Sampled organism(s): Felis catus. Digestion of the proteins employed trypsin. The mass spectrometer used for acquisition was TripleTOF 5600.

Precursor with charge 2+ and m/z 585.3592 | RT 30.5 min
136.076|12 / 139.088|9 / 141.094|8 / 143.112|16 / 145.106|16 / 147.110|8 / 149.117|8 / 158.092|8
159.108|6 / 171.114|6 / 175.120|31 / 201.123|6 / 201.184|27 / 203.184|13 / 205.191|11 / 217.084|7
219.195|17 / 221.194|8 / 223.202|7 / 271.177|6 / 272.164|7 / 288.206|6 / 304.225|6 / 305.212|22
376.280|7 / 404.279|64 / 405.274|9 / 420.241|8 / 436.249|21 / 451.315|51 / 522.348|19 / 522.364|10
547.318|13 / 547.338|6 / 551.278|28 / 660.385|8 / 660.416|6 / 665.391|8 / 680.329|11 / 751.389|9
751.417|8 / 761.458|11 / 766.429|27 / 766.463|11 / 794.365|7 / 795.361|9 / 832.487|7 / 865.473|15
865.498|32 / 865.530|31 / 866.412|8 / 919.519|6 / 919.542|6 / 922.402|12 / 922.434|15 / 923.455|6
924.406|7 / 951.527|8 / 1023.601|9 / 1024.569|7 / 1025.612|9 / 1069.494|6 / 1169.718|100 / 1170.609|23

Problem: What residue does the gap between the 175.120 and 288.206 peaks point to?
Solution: Peak-to-peak difference 113.086; matches leucine or isoleucine (L/I), residue mass 113.084.

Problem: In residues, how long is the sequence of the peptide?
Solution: Number of residues: 7.

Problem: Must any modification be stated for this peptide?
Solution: Yes, report an iTRAQ 8-plex tag on the N-terminus.

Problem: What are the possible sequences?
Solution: (itraq8)-VTYTLLR, 98%

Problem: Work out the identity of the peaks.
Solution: imm(Y) = 136.076, y1-NH3 = 158.092, y1 = 175.120, y2-NH3 = 271.177, y2 = 288.206, intact tag = 305.212, a1 = 376.280, b1 = 404.279, y5 = 665.391, b4-H2O = 751.417, precursor = 1169.718

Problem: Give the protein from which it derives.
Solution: Anion exchange protein (SLC4A4, A0ABI7XV37), residues 239 to 245.

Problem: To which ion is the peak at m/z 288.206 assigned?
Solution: The signal at m/z 288.206 is annotated y2: the last 2 residues (LR), charge 1+.

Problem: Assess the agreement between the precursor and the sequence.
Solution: The error is -7.2 ppm, given a calculated m/z of 585.3634.

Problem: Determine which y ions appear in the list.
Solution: y1, y2 and y5.